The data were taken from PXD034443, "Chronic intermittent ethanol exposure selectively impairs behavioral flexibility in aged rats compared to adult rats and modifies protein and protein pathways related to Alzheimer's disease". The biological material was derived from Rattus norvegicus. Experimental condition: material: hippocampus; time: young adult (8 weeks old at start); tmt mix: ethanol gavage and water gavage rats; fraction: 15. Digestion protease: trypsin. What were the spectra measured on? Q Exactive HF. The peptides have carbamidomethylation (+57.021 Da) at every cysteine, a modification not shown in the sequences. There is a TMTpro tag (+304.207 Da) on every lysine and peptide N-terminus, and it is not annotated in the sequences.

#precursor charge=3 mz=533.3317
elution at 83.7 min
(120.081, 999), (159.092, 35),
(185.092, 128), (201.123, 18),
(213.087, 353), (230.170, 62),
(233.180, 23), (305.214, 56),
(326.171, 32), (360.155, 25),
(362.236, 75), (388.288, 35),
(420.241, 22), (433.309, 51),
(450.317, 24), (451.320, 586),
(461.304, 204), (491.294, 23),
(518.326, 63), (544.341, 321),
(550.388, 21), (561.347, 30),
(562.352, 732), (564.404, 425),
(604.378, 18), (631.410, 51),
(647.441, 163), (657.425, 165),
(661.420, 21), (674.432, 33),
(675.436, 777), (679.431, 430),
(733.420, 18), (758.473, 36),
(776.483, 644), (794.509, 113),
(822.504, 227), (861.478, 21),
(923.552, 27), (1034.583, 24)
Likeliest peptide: GVTLFPDIK
Assignment confidence: 99%
Mods: only the fixed ones | Monoisotopic mass: 1596.9736 Da | Source protein: Calsyntenin-2 (Clstn2, Q8VDA1) | Organism: Rattus norvegicus | Measured neutral mass: 1596.973 Da
Peak labels:
  120.08 imm. F
  675.44 b4
  562.35 b3
  776.48 y4
  451.32 y1
  679.43 y3
  564.40 y2
  213.09 PD internal
  544.34 b3-H2O
  822.50 b5
  461.30 b2
  657.43 b4-H2O
  647.44 a4
  185.09 PD-CO internal
  794.51 a5
  362.24 b1
  305.21 tag ion
  433.31 a2
  758.47 y4-H2O
  326.17 PDI internal
  923.55 y5
  360.16 FPD internal
  1034.58 b7
  661.42 y3-H2O
  201.12 VT internal